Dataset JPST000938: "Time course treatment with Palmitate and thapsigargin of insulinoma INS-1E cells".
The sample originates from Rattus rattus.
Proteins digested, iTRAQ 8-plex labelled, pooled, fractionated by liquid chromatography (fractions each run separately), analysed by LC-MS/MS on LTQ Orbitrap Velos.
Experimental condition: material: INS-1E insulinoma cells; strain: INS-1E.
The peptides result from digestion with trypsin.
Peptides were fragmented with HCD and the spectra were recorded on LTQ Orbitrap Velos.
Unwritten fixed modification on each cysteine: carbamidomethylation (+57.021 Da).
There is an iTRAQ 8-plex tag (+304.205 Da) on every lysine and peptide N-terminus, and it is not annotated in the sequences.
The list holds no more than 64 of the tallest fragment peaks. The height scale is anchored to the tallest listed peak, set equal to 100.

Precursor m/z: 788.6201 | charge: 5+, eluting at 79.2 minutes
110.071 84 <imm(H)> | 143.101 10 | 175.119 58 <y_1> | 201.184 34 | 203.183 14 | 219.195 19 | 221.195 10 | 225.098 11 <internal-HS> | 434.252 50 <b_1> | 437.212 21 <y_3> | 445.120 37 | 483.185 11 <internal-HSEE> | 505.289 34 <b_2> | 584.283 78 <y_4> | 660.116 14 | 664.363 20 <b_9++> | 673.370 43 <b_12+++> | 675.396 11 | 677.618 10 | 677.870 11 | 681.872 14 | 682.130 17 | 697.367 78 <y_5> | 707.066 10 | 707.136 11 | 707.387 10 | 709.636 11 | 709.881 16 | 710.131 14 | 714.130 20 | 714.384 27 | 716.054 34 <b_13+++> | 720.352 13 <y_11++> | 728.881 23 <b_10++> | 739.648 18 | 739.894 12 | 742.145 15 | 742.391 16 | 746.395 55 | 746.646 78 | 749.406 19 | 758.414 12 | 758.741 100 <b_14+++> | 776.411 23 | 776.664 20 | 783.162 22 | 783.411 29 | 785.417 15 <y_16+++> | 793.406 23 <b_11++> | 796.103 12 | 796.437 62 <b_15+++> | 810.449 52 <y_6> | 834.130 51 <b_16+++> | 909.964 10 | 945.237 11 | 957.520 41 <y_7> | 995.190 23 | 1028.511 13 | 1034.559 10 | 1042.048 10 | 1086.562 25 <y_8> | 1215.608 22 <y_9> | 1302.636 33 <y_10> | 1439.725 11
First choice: EAPPRELTEEEKQQILHSEEFLIFFDR - almost certain, 99%
Mods: only the fixed ones; Formula: C164[13C]14H276N44[15N]2O54; Monoisotopic mass: 3938.0675 Da; Precursor error: -0.9 ppm; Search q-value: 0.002; Neutral mass: 3938.064 Da